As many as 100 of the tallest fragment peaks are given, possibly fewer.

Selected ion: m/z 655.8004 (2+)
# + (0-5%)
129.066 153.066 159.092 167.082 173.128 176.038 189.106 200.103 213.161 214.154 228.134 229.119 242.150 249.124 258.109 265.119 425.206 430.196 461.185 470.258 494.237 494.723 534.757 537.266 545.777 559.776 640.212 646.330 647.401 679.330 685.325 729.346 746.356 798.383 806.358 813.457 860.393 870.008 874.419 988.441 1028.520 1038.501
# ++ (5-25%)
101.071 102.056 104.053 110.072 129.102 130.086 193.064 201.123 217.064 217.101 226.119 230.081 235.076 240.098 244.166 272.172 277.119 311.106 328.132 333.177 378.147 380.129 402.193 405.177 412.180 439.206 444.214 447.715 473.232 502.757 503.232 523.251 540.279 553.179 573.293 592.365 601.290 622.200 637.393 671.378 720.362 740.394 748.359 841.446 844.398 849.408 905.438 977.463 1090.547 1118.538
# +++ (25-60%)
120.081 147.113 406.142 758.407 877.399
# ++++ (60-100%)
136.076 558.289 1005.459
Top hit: MNRAQFEQLCA
Chance of being right: 0.90
PTMs: none; Formula: C54H87N17O17S2; Monoisotopic mass: 1309.5907 Da; Intensity explained: 31%; Cleavages seen: 7 of 10; Source protein: Heat shock 70 kDa protein 4L (Hspa4l, P48722); Cleavage: one end was not made by the enzyme; Order not shown by the fragments: M1-R3, C10-A11
Annotation: imm(Q) at 101.071, imm(E) at 102.056, imm(M) at 104.053, imm(F) at 120.081, y2 at 193.064, b3 at 402.193, internal QFE at 405.177, b7-H2O²⁺ at 430.196, b7²⁺ at 439.206, b4 at 473.232, b8-NH3²⁺ at 494.723, b8²⁺ at 503.232, b9²⁺ at 559.776, a5 at 573.293, b5 at 601.290, a6 at 720.362, b6 at 748.359, a7 at 849.408, b7 at 877.399, a8 at 977.463, b8-NH3 at 988.441, b8 at 1005.459, a9 at 1090.547, b9 at 1118.538

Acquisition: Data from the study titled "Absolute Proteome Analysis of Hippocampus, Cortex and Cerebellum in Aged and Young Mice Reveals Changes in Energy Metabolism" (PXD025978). The sample was obtained from Mus musculus. Recorded for this sample: strain: C57BL/10J; extract: SDS lysate, MED FASP LysC and trypsin digest. Proteolytic enzyme: trypsin. Spectra from Q Exactive HF, fragmentation method HCD.